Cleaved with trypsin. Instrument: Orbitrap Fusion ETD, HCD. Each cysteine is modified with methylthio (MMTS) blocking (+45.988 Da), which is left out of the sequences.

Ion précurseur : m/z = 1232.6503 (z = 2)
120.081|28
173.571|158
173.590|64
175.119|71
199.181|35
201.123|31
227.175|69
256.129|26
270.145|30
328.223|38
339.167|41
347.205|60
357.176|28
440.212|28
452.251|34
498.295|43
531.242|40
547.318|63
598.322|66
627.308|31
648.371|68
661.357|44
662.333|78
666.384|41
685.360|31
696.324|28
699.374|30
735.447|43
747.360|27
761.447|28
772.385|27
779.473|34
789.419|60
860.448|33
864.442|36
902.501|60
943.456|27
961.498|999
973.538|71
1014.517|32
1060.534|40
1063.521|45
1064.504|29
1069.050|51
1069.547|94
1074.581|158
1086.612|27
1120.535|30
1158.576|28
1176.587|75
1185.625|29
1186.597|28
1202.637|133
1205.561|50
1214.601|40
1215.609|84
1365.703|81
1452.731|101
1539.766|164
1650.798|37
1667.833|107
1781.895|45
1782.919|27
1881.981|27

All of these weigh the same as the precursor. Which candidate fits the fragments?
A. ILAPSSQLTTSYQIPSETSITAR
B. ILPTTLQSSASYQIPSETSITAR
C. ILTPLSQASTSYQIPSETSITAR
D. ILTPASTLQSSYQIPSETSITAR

The peptide is ILTPASTLQSSYQIPSETSITAR (D). b and y ions matched in the spectrum: 11 for A, 11 for B, 13 for C and 16 for D.

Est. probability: 99%
Explained peaks: y1 (175.12), a2 (199.18), int. SI (201.12), b2 (227.18), int. PAS (256.13), int. TPA (270.15), b3 (328.22), y3 (347.21), int. TPAS (357.18), y5 (547.32), int. PASTLQ (598.32), y6 (648.37), b7-H2O (666.38), b8-H2O (779.47), y8 (864.44), y9 (961.50), y20-NH3++ (1060.53), y20++ (1069.05), y20++ isotope (1069.55), y10 (1074.58), y11-NH3 (1185.63), y11 (1202.64), y12 (1365.70), y13 (1452.73), y14 (1539.77), y15-NH3 (1650.80), y15 (1667.83), y17 (1881.98)